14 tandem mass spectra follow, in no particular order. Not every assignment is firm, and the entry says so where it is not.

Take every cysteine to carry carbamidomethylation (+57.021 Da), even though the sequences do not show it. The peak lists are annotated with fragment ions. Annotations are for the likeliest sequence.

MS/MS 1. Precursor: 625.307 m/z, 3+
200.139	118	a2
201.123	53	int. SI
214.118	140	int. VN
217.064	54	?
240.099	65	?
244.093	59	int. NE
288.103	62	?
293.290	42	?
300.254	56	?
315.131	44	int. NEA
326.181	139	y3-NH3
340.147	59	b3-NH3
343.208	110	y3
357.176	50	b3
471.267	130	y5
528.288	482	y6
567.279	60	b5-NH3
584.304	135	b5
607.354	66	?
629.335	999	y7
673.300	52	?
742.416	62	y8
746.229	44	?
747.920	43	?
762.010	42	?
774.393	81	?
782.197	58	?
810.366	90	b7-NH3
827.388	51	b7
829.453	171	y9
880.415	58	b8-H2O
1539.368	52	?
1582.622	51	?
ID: QVEQVNEAM[Oxidation]SITGGAPAR
Assignment confidence: firm, 99%
Chemical formula: C76H128N24O29S

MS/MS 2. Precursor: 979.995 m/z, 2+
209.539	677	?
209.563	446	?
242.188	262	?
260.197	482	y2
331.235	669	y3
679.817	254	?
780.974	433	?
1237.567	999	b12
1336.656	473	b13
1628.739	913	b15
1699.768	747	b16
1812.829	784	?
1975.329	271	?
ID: [Gln->pyro-Glu]-QGTPLGSNDRLDVYEALK
Assignment confidence: tentative, 60%

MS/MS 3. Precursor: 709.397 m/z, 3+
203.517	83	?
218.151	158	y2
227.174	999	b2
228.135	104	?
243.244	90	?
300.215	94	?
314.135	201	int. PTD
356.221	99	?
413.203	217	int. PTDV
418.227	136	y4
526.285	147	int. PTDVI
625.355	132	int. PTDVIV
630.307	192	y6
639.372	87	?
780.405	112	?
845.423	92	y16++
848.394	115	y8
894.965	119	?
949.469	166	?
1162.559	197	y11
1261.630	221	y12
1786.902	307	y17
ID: ILLPTDVIVADKFAPDAEAK
Assignment confidence: good, 90%
Chemical formula: C98H160N22O30

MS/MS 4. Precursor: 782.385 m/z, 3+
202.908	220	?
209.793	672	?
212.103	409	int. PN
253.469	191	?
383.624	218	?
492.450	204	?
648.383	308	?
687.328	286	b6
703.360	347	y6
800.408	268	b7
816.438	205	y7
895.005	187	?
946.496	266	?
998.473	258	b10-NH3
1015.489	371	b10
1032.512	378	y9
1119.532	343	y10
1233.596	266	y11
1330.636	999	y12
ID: CKVNANIGASPNSSEINEELAK
Assignment confidence: good, 90%
Chemical formula: C96H161N29O37S

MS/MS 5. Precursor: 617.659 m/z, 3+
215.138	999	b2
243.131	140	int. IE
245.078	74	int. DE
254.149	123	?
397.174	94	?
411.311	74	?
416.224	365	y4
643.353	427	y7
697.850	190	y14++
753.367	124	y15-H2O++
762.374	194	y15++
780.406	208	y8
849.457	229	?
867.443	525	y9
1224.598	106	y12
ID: TLIEGLDEISHGGLPSGR
Assignment confidence: good, 90%
Chemical formula: C79H131N23O28

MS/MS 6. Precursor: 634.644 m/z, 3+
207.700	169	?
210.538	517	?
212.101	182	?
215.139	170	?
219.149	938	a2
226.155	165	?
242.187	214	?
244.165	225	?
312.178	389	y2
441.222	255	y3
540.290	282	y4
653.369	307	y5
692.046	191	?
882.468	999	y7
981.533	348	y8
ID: VFCDGDNLVTQIVEHR
Assignment confidence: good, 90%
Chemical formula: C81H128N24O27S

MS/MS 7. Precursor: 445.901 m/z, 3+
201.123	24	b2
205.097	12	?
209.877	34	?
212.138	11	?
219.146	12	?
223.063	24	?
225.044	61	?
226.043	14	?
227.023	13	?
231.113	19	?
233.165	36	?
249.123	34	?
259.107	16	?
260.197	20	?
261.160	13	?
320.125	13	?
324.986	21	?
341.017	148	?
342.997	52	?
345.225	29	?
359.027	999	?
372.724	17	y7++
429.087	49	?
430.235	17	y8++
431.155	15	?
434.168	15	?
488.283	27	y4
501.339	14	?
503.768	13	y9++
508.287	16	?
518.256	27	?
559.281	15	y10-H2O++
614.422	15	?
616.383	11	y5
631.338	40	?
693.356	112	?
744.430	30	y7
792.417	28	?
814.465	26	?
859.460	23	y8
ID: SLEFDGAKELAR
Assignment confidence: good, 90%
Chemical formula: C58H94N16O20

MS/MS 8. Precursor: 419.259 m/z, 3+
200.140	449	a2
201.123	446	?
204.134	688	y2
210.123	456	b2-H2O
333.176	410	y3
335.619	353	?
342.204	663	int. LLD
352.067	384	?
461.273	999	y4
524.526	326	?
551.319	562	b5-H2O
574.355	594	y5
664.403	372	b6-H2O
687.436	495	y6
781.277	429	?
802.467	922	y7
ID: QVLLDLLKEGK
Assignment confidence: firm, 99%
Chemical formula: C57H102N14O17

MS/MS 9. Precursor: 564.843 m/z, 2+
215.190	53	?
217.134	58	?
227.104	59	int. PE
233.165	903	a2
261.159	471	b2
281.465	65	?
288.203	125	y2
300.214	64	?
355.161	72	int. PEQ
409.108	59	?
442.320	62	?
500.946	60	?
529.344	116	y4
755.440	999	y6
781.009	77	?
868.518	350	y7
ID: FILPEQIIR
Assignment confidence: firm, 99%
Chemical formula: C54H89N13O13

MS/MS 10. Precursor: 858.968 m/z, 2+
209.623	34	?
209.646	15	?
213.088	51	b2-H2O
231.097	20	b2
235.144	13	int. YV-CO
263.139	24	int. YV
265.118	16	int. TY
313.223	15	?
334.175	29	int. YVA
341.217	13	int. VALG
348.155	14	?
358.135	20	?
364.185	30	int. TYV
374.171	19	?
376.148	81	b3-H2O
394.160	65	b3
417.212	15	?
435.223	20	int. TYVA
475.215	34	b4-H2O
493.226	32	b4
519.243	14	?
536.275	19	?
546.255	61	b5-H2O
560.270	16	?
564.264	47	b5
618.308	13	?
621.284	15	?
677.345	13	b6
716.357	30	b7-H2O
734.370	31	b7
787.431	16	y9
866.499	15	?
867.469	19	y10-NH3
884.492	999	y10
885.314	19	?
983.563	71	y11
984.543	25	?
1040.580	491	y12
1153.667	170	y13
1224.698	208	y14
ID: ETYVALGVPGASVAAGVR
Assignment confidence: good, 90%
Chemical formula: C76H125N21O24

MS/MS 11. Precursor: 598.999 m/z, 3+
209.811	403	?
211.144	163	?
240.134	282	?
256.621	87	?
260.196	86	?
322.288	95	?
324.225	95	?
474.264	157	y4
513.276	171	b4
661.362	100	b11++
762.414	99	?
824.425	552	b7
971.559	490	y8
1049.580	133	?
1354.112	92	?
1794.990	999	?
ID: RENLPVDLIRDEVAR
Assignment confidence: tentative, 60%

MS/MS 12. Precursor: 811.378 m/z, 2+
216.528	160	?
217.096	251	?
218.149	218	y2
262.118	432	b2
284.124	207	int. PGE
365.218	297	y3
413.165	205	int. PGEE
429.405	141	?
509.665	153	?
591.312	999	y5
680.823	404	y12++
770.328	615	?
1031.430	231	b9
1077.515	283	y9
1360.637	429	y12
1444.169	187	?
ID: FNPGEEKNDPEFAK
Assignment confidence: good, 90%
Chemical formula: C72H104N18O25

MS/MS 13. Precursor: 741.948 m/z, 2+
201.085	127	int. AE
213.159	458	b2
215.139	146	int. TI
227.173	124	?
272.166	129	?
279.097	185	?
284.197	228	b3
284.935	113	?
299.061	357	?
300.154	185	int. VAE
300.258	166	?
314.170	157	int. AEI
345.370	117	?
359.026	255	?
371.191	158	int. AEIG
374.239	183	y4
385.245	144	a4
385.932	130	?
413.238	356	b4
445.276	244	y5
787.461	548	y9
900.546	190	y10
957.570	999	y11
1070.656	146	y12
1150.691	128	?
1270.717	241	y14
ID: LVAEIGIGTIAAGVAK
Assignment confidence: firm, 99%
Chemical formula: C67H119N17O20

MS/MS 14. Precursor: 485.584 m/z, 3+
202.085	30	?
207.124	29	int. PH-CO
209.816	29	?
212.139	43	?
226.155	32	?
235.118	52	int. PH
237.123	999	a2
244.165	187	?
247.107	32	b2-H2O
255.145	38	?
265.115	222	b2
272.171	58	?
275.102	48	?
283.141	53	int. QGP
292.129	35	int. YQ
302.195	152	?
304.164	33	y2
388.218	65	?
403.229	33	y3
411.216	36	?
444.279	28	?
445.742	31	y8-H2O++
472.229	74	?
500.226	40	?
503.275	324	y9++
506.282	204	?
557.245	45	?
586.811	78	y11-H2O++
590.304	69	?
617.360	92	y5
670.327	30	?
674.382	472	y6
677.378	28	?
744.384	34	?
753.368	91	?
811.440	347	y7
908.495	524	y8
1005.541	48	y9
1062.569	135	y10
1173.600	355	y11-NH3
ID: TYQGPPHGITVER
Assignment confidence: firm, 99%
Chemical formula: C64H99N19O20

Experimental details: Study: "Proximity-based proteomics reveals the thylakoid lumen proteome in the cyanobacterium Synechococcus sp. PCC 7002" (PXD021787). Species in the dataset: Synechococcus sp. and Picosynechococcus sp. PCC 7002. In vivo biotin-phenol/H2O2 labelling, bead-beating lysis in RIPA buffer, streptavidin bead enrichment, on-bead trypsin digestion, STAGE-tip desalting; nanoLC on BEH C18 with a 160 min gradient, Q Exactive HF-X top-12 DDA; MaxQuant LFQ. Proteins were subjected to digestion with trypsin. Spectra from Q Exactive HF-X. The software merged each recognised isotope cluster into one peak at charge 1.